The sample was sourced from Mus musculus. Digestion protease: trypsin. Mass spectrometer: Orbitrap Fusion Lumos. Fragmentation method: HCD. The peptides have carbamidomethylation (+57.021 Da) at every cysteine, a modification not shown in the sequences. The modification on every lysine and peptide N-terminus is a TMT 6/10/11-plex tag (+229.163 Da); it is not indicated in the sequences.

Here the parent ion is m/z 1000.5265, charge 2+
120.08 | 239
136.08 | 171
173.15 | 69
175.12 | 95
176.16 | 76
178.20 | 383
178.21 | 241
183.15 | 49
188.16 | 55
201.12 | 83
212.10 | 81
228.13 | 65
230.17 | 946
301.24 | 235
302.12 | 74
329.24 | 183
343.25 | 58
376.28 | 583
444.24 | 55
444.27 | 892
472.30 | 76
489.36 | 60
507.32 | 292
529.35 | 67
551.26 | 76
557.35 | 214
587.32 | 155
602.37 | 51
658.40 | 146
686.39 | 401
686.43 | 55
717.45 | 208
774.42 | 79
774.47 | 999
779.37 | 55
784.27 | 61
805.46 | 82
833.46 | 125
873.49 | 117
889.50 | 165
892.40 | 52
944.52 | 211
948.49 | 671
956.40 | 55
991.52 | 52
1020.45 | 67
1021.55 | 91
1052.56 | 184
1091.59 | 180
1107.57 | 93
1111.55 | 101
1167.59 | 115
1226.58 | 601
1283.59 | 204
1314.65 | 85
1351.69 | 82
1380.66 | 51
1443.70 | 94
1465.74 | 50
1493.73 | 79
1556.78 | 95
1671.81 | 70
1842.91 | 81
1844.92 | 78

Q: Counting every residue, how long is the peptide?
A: Length: 13 residues.

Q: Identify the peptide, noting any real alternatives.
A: VDIEFDYDGPLMK 0.99

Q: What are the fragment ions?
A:
120.08: F immonium
136.08: Y immonium
230.17: cleaved tag
301.24: a1
329.24: b1
376.28: y1
444.27: b2
507.32: y2
529.35: a3
557.35: b3
658.40: a4
686.39: b4
717.45: y4
774.47: y5
805.46: a5
833.46: b5
889.50: y6
948.49: b6
991.52: prec-H2O 2+
1052.56: y7
1111.55: b7
1167.59: y8
1226.58: b8
1283.59: b9
1314.65: y9
1380.66: b10
1443.70: y10
1465.74: a11
1493.73: b11
1556.78: y11
1671.81: y12

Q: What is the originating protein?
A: 4-aminobutyrate aminotransferase, mitochondrial (Abat, P61922), residues 35 to 47.

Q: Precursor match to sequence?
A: The theoretical value, m/z 1000.5262, yields a relative error of +0.3 ppm.

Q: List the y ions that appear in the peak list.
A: y1, y2, y4, y5, y6, y7, y8, y9, y10, y11 and y12.